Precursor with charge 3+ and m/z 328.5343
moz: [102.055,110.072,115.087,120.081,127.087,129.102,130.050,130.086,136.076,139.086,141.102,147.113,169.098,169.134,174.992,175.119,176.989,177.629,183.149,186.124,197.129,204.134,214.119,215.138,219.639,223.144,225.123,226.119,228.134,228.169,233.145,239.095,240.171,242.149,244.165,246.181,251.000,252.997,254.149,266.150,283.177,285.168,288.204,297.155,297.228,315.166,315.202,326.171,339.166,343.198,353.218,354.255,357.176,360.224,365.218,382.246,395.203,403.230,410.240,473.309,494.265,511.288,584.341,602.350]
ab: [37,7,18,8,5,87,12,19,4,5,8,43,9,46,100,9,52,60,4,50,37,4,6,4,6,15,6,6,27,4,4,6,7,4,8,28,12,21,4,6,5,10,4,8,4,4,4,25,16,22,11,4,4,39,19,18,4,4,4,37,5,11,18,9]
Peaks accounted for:
- imm E, 102.055
- y1-H2O, 129.102
- y1-NH3, 130.086
- y1, 147.113
- b2-NH3, 169.098
- b2, 186.124
- y2-H2O, 228.169
- y2, 246.181
- b3-NH3, 266.150
- b3, 283.177
- internal PVE, 326.171
- internal EIN-H2O, 339.166
- y3-NH3, 343.198
- internal EIN, 357.176
- y3, 360.224
- b4-NH3, 365.218
- b4, 382.246
- b8-H2O++, 410.240
- y4, 473.309
- b5-NH3, 494.265
- b5, 511.288
- y5-H2O, 584.341
- y5, 602.350
Top hit: GKPVEINVK
Probability: 0.99
PTMs: none
Chemical formula: C44H78N12O13
Monoisotopic mass: 982.5811 Da
Explained intensity: 47%
Backbone bonds with an ion: 7 of 8
Taxon: Burkholderia thailandensis
Precursor neutral mass: 982.581 Da

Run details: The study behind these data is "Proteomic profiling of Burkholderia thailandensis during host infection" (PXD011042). Species listed for the study: Homo sapiens and Burkholderia thailandensis. Sample details: extract: total lysate (input); fraction: gel band 10. The proteins underwent trypsin digestion. For these measurements the instrument was Q Exactive.